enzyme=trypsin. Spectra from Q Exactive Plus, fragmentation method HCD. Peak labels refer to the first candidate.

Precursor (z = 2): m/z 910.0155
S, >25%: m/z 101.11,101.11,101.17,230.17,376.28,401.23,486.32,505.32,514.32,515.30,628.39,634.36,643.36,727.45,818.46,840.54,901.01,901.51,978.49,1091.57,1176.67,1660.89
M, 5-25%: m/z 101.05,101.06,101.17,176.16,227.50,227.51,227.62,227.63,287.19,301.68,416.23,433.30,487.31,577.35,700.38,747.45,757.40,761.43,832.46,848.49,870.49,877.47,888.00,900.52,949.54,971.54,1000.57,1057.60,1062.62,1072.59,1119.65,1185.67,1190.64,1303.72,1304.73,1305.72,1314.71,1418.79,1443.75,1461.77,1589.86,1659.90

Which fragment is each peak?
y1+ 376.28; y2+ 505.32; y3+ 634.36; y4+ 747.45; y5+ 848.49; y6+ 949.54; y7+ 1062.62; y8+ 1119.65; y9+ 1176.67; y10+ 1305.72; y11+ 1418.79; b1+ 287.19; b2+ 401.23; b3+ 514.32; b4+ 643.36; b5+ 700.38; b6+ 757.40; b7+ 870.49; b8+ 971.54; b9+ 1072.59; b10+ 1185.67; b11+ 1314.71; b12+ 1443.75; y2-H2O+ 487.31; a3+ 486.32; prec-H2O++ 901.01; prec-NH3++ 901.51; cleaved tag 230.17

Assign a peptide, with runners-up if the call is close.
- (+229.16)-GNIEGGLTTIEEK(+229.16) | almost certain, 99%